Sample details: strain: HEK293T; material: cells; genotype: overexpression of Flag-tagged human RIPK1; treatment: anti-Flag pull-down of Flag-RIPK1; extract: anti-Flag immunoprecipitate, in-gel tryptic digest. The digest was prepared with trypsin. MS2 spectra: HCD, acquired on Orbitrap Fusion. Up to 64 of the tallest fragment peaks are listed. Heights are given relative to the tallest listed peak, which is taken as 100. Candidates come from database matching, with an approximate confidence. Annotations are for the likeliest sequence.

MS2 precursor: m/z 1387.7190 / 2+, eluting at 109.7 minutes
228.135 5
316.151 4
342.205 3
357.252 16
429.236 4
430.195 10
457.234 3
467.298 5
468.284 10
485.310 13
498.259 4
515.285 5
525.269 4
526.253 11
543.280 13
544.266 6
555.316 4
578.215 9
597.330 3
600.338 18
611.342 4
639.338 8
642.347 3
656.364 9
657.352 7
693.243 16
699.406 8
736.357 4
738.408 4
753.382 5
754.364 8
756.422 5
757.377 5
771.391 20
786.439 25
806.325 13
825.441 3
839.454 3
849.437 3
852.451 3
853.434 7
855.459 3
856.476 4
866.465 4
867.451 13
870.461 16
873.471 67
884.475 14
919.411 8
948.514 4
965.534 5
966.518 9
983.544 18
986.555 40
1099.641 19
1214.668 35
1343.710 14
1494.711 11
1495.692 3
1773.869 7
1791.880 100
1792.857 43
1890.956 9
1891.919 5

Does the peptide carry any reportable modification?
Yes, it has trioxidation on C13.

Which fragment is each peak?
y3 at 357.252, y4 at 485.310, y5 at 600.338, y6 at 699.406, y7 at 786.439, y8 at 873.471, y9 at 986.555, y10 at 1099.641, y11 at 1214.668, y12 at 1343.710, y13 at 1494.711, y16 at 1791.880, y17 at 1890.956, b2 at 228.135, b4 at 430.195, b5 at 543.280, b6 at 656.364, b7 at 771.391, b8 at 884.475, b9 at 983.544, y4-H2O at 467.298, y4-NH3 at 468.284, y8-H2O at 855.459, y16-H2O at 1773.869, b5-H2O at 525.269, b5-NH3 at 526.253, b6-NH3 at 639.338, b7-H2O at 753.382, b7-NH3 at 754.364, b8-H2O at 866.465, b8-NH3 at 867.451, b9-H2O at 965.534, b9-NH3 at 966.518, a5 at 515.285, a8 at 856.476, int LSD at 316.151, int DLI at 342.205, int LSDL at 429.236, int DLID at 457.234, int PSLC[+47.9847]E at 578.215, int PSLC[+47.9847]ED at 693.243

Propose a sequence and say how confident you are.
NLSDLIDLVPSLC[+47.9847]EDLLSSVDQPLK, probable

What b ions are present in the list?
b2, b4, b5, b6, b7, b8 and b9.